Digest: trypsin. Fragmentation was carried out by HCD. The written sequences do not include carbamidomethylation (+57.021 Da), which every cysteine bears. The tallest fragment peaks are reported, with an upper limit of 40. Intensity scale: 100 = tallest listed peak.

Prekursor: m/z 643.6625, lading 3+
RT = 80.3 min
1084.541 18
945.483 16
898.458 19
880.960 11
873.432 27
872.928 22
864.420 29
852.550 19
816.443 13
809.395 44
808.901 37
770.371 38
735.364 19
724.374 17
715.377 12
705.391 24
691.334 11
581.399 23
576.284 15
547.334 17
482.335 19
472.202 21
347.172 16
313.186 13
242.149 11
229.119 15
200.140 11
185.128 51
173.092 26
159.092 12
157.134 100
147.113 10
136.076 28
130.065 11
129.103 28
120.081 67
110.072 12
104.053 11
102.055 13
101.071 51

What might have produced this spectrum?
ALQFAQWWKPYDFTK
Match confidence: 99%

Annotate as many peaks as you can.
157.134 -> a2, 120.081 -> immonium F, 101.071 -> immonium Q, 185.128 -> b2, 809.395 -> y12^2 M+1, 770.371 -> y6, 808.901 -> y12^2, 864.420 -> y13-NH3^2, 129.103 -> y1-H2O, 136.076 -> immonium Y, 873.432 -> y13^2 M+1, 872.928 -> y13^2, 898.458 -> y7, 735.364 -> y11^2, 1084.541 -> y8, 347.172 -> internal-QFA, 313.186 -> b3, 159.092 -> immonium W, 242.149 -> internal-LQ, 691.334 -> y10-NH3^2, 147.113 -> y1

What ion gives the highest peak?
The peak at m/z 157.134 comes from a2, that is, the first 2 residues (AL), charge 1+, minus CO.

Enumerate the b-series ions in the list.
b2 and b3.

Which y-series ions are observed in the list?
y1, y6, y7, y8, y11, y12 and y13.

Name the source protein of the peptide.
CWF19-like protein 2 (CWF19L2, Q2TBE0), residues 876 to 890.